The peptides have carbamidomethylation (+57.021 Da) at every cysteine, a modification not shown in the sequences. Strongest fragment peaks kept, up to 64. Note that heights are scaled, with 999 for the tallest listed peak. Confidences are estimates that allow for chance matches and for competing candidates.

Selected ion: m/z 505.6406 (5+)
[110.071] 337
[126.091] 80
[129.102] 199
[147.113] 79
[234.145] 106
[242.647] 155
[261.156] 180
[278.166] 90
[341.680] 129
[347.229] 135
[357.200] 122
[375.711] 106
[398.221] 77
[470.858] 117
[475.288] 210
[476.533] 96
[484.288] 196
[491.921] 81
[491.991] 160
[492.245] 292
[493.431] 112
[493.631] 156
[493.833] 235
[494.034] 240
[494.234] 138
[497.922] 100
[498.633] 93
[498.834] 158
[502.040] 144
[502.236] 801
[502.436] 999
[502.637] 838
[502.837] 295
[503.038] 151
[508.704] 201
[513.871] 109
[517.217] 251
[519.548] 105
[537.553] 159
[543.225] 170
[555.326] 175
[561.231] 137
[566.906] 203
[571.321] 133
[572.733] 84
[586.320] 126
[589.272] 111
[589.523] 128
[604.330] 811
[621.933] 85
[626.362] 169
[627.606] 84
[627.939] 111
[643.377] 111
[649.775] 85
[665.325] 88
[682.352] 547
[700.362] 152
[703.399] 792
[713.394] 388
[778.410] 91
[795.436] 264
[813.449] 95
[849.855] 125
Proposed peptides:
  [+42.0106]-KMEESRDDQHEEAALSAAHLSK (prob. 30%)
Measured neutral mass: 2523.167 Da
Identified fragments: 147.113 [y1 +K], 234.145 [y2 +S], 347.229 [y3 +L], 484.288 [y4 +H], 242.647 [y4(2+)], 555.326 [y5 +A], 278.166 [y5(2+)], 626.362 [y6 +A], 713.394 [y7 +S], 357.200 [y7(2+)], 682.352 [y13(2+)], 497.922 [y14(3+) +Q], 517.217 [b8(2+)], 649.775 [b10(2+) +QH], 476.533 [b11(3+) +E], 519.548 [b12(3+) +E], 543.225 [b13(3+) +A], 849.855 [b14(2+) +A], 566.906 [b14(3+)], 129.102 [y1-H2O], 508.704 [b8-NH3(2+)], 572.733 [b9-NH3(2+)], 502.040 [precursor-H2O(5+)], 502.236 [precursor-NH3(5+)], 110.071 [Imm-H], 502.436 [precursor-NH3(5+)+i], 502.637 [precursor-NH3(5+)+2i], 502.837 [precursor-NH3(5+)+3i]

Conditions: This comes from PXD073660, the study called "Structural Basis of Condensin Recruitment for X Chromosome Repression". The material is from Caenorhabditis elegans. Experimental condition: treatment: BS3 cross-linking; dose: 0.5 mM BS3; extract: in-gel trypsin digest of cross-linked bands. Enzyme: trypsin. Instrument | Orbitrap Ascend.